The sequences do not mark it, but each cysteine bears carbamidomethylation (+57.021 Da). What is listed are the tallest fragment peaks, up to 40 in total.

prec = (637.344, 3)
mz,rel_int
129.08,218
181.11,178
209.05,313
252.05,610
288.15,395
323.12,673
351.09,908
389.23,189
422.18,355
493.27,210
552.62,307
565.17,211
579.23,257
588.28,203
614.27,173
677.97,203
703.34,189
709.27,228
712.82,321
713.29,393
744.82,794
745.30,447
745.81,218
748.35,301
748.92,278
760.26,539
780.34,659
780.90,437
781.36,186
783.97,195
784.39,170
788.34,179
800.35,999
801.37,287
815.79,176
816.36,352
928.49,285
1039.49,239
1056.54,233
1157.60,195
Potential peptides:
1) (-17.03)-QPAAAAM(+15.99)LTQKPSNINKK (prob. 0.99)
Modified residues: cyclisation to pyroglutamate on the N-terminus and oxidation on M7; Formula: C82H140N24O26S; Theoretical neutral mass: 1909.0091 Da; Intensity explained: 61%; Bond coverage: 11 of 17; Protein: Uncharacterized protein (Tery_4593, Q10W05); Position in protein: 5-22; Organism: Trichodesmium erythraeum; Residues the ladder does not order: Q1-P2, M7-L8, S13-I15, N16-K18
Fragment matches:
mz,ion
800.35,y7
351.09,b4
744.82,y13++
323.12,a4
780.34,y14++
252.05,a3
422.18,b5
816.36,y15++
209.05,b2
801.37,y7 M+1
928.49,y8
579.23,y10++
1039.49,y9-NH3
1056.54,y9
709.27,y12++
129.08,y1-H2O
493.27,b6
1157.60,y10
703.34,y6
389.23,y3
181.11,a2

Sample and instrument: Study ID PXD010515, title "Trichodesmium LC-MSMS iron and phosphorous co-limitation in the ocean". Sample: Trichodesmium erythraeum IMS101. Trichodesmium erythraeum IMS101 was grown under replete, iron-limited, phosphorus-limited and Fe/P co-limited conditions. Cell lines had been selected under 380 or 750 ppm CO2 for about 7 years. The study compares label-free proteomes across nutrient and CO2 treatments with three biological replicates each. Conditions of this sample: strain: IMS101. Proteolytic enzyme: trypsin. Source instrument: Orbitrap Fusion. Fragment tolerance: 0.5 m/z.